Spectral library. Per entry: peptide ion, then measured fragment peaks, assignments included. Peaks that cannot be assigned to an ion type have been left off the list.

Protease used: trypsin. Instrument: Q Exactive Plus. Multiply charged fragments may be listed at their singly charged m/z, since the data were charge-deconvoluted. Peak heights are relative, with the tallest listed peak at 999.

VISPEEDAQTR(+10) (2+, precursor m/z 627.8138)
102.06 73 <E immonium>
157.10 210 <internal SP-CO>
167.08 33 <internal SP-H2O>
185.09 59 <internal SP>
185.13 33 <y1>
185.17 999 <a2>
199.11 84 <internal PE-CO>
201.12 38 <internal IS>
213.16 578 <b2>
227.10 63 <internal PE>
300.19 140 <b3>
471.18 35 <internal PEED>
485.27 244 <y4>
600.30 93 <y5>
729.34 286 <y6>
858.38 363 <y7>
955.44 597 <y8>
1042.47 584 <y9>
Conf.: confident, 99%

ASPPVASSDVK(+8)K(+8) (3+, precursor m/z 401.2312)
131.08 999 <a2>
137.12 978 <y1-H2O>
155.13 438 <y1>
159.08 821 <b2>
268.17 86 <internal PVA>
291.24 153 <y2>
294.18 81 <internal PPV>
365.22 93 <internal PPVA>
390.31 126 <y3>
557.26 77 <internal PVASSD>
592.37 69 <y5>
750.43 425 <y7>
849.50 142 <y8>
946.55 92 <y9>
Conf.: confident, 99%